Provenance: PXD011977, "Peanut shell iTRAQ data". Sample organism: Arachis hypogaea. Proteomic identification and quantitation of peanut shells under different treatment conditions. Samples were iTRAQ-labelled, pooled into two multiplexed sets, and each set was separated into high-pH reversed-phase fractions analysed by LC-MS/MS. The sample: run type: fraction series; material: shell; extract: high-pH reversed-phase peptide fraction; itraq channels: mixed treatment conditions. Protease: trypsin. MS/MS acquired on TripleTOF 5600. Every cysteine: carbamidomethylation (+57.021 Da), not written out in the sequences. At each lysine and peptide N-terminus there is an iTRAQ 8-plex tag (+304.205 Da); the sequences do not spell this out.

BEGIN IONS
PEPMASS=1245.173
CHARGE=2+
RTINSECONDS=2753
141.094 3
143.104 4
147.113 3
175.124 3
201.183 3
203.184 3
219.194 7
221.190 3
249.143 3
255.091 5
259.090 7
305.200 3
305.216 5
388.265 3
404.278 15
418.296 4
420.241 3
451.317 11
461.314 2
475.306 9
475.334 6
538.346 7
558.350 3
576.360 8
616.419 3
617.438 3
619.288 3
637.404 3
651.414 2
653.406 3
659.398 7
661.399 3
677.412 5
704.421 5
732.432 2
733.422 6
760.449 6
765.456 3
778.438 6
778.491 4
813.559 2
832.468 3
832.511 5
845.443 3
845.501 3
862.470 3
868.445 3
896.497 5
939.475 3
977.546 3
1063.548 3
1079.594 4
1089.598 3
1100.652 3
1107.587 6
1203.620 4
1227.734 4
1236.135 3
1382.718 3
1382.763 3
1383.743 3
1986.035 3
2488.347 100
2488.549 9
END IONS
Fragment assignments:
451.317 y1 +K
637.404 y2 +W
765.456 y3 +Q
896.497 y4 +M
1382.763 y8
404.278 b1 +V
475.306 b2 +A
576.360 b3 +T
677.412 b4 +T
778.438 b5 +T
1107.587 b8 +PMT
733.422 y9-H2O++
558.350 b3-H2O
659.398 b4-H2O
760.449 b5-H2O
1089.598 b8-H2O
1079.594 a8
1236.135 p-H2O++
305.216 intact tag
Call: VATTTPMTPELFMQWK
Match confidence: secure, 99%
Mods: only the fixed ones; Elemental formula: C100[13C]14H181N25[15N]2O30S2; Calculated monoisotopic mass: 2488.3319 Da; Matched intensity: 30%; Species: Arachis hypogaea; Neutral mass: 2488.331 Da